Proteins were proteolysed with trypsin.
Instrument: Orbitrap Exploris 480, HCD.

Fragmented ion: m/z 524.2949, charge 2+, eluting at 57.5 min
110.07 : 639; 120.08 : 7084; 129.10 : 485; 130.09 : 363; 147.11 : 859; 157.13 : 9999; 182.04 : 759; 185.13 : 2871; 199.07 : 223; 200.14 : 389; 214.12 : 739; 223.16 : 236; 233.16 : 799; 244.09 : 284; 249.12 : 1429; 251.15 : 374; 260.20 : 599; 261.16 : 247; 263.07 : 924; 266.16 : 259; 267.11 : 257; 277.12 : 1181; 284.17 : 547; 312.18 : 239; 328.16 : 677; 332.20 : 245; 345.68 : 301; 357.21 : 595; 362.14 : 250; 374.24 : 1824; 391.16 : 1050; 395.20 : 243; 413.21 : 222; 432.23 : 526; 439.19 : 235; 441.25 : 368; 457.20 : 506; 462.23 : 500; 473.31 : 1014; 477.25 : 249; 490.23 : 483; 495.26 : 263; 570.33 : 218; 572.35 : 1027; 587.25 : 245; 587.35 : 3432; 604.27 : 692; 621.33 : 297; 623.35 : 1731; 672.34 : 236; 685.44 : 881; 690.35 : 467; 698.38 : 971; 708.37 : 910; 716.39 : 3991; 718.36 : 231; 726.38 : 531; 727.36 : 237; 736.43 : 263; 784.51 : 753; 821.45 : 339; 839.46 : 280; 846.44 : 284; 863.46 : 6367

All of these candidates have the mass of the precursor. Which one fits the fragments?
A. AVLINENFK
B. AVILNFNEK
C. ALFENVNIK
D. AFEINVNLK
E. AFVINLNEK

Option C: ALFENVNIK. Matched ions (b and y): 1 for A, 1 for B, 10 for C, 5 for D and 1 for E.

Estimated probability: 0.99
Assignments:
147.11	y(1) +K
260.20	y(2) +I
374.24	y(3) +N
473.31	y(4) +V
587.35	y(5) +N
716.39	y(6) +E
863.46	y(7) +F
432.23	y(7)++
185.13	b(2) +AL
332.20	b(3) +F
129.10	y(1)-H2O
130.09	y(1)-NH3
357.21	y(3)-NH3
570.33	y(5)-NH3
698.38	y(6)-H2O
846.44	y(7)-NH3
157.13	a(2)
214.12	internal NV
233.16	internal LF-CO
244.09	internal EN
249.12	internal FE-CO
261.16	internal LF
277.12	internal FE
328.16	internal NVN
391.16	internal FEN
441.25	internal NVNI
457.20	internal ENVN
490.23	internal FENV
120.08	immonium F
Likely interfering peptide: DM(ox)VIGQVLR, 2+, precursor 523.79. Ions: b(2) 263.07, b(3) 362.14, y(5) 572.35, y(6) 685.44, y(7) 784.51